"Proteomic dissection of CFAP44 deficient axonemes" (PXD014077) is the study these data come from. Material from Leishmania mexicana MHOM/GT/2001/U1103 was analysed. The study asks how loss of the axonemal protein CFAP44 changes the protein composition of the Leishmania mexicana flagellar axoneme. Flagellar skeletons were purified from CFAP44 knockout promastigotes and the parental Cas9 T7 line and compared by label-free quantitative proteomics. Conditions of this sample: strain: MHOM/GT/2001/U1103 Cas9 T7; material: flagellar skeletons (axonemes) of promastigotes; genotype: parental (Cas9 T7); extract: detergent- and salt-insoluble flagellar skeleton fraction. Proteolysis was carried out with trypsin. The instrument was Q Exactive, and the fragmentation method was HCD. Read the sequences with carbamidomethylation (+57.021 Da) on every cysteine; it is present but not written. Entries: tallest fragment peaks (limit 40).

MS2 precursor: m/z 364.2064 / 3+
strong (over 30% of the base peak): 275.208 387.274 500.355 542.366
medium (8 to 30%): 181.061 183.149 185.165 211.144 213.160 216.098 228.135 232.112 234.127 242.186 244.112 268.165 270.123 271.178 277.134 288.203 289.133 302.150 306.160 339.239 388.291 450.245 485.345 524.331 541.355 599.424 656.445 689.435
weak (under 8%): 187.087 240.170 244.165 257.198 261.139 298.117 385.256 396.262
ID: SQWFGPLKK
ID confidence: 0.99
Other possibilities: none close
PTMs: none; Cleavages seen: 6 of 8; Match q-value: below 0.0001; Neutral mass: 1089.597 Da; Order taken from the database: S1-Q2
Fragment ions: {"y2": 275.208, "y3": 388.291, "y4": 485.345, "y5": 542.366, "y6": 689.435, "b2": 216.098, "y2-H2O": 257.198, "int(GPL)": 268.165, "int(FGP)": 302.150, "int(PLK)": 339.239, "int(GPLK)": 396.262}
Likely interfering peptide: AGVLVLR [z=2] - b3 228.135, y2 288.203, y3 387.274, y4 500.355, y5 599.424, y6 656.445